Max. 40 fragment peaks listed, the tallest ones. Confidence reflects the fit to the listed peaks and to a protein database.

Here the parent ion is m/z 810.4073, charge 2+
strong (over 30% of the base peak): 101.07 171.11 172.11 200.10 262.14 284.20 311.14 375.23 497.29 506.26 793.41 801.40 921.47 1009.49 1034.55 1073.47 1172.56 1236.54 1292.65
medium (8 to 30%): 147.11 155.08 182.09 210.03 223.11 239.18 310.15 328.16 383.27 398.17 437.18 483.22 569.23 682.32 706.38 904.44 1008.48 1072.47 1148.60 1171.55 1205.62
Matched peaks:
147.11  y1 +K
262.14  y2 +D
375.23  y3 +L
506.26  y4 +M
706.38  y6 +TV
793.41  y7 +S
921.47  y8 +Q
1034.55  y9 +I
1148.60  y10 +N
1205.62  y11 +G
1292.65  y12 +S
200.10  b2 +QA
328.16  b3 +Q
904.44  y8-NH3
182.09  b2-H2O
310.15  b3-H2O
311.14  b3-NH3
398.17  b4-NH3
569.23  b6-NH3
682.32  b7-NH3
101.07  a1
172.11  a2
801.40  parent-H2O++
Possible sequences:
1. QAQSGNIQSTVMLDK, probability 0.99
Elemental formula: C66H114N20O25S
Monoisotopic mass: 1618.7985 Da
Source protein: Signal transducer and activator of transcription 1-alpha/beta (STAT1, P42224)
Location: 124-138
Species: Homo sapiens
Neutral mass: 1618.800 Da
Stretches of unproven order: Q1-A2, T10-V11

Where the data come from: Cleaved with trypsin. Instrument = Q Exactive; fragmentation = HCD.